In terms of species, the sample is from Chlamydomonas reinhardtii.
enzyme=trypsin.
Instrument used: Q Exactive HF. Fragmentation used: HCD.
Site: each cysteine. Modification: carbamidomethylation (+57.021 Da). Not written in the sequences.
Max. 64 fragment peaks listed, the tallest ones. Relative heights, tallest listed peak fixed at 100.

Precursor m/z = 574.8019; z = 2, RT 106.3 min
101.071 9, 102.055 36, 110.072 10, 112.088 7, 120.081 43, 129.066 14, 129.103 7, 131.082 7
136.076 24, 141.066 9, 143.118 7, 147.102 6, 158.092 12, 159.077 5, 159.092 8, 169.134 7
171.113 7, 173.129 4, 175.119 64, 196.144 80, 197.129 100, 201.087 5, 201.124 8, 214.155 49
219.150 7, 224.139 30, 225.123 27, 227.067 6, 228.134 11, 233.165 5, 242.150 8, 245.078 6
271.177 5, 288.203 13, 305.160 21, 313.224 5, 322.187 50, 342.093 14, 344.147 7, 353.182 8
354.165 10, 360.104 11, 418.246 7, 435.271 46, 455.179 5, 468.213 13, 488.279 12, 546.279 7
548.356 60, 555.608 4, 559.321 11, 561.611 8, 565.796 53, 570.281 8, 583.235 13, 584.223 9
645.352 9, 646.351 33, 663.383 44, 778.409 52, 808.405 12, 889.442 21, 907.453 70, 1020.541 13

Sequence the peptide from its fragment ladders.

Precursor neutral mass is 1147.589 Da (m/z 574.8019, charge state 2+).

y-ion series, C-terminus onward, starting at 19.018 (water plus a proton):
y1 175.119: +156.101 = R
y2 322.187: +147.068 = F
y3 435.271: +113.084 = L/I
y4 548.356: +113.085 = L/I
y5 663.383: +115.027 = D
y6 778.409: +115.026 = D
y7 907.453: +129.044 = E
y8 1020.541: +113.088 = L/I
Going from the last y ion to the whole peptide (MH+): 128.06 = Q

Record: peptide QLEDDLLFR, matched; mass 1147.587 Da, calculated. Caveat: nothing in these steps tells L from I.

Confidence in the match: 99%
Assignments: 101.071: a1, 102.055: E immonium, 112.088: R-NH3 immonium, 120.081: F immonium, 158.092: y1-NH3, 175.119: y1, 214.155: a2, 224.139: b2-H2O, 225.123: b2-NH3, 227.067: int. ED-H2O, 242.150: b2, 245.078: int. ED, 305.160: y2-NH3, 322.187: y2, 342.093: int. EDD-H2O, 344.147: int. DDL, 353.182: b3-H2O, 354.165: b3-NH3, 360.104: int. EDD, 418.246: y3-NH3, 435.271: y3, 468.213: b4-H2O, 548.356: y4, 565.796: parent-H2O 2+, 583.235: b5-H2O, 584.223: b5-NH3, 646.351: y5-NH3, 663.383: y5, 778.409: y6, 889.442: y7-H2O, 907.453: y7, 1020.541: y8